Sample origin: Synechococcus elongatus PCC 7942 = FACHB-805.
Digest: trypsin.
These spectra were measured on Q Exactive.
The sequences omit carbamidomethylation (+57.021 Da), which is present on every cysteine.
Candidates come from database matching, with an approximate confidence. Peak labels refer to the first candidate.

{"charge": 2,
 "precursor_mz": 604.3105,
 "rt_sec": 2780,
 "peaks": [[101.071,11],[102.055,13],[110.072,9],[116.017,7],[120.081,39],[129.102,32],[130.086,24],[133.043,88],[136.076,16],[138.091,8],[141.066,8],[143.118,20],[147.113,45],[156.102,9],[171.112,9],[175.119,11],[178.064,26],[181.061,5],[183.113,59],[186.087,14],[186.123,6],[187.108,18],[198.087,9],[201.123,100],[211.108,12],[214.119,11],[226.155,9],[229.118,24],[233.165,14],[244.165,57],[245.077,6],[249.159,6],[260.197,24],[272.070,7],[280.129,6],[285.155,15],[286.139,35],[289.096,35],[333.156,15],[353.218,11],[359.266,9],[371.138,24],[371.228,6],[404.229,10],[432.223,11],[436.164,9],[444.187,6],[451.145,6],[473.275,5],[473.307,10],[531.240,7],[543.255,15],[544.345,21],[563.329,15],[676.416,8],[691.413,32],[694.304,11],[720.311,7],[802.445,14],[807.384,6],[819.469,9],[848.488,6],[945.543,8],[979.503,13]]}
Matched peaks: 147.113 y1 +K; 260.197 y2 +L; 359.266 y3 +V; 473.307 y4 +N; 544.345 y5 +A; 691.413 y6 +F; 819.469 y7 +Q; 979.503 y8 +C; 229.118 b2 +EV; 129.102 y1-H2O; 130.086 y1-NH3; 802.445 y7-NH3; 211.108 b2-H2O; 371.138 b3-H2O; 102.055 a1; 201.123 a2; 285.155 int(ANV); 333.156 int(FAN); 432.223 int(FANV); 436.164 int(CQF); 101.071 imm. Q; 120.081 imm. F; 133.043 imm. C(cam)
Plausible peptides:
- EVCQFANVLK	very strong, 99%
Modifications: only the fixed ones
Chemical formula: C53H86N14O16S
Precursor mass error: -0.2 ppm
Bond coverage: 8 of 9
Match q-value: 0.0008
Organism: Synechococcus elongatus
Neutral mass: 1206.606 Da
Residues whose order the peaks leave open: E1-V2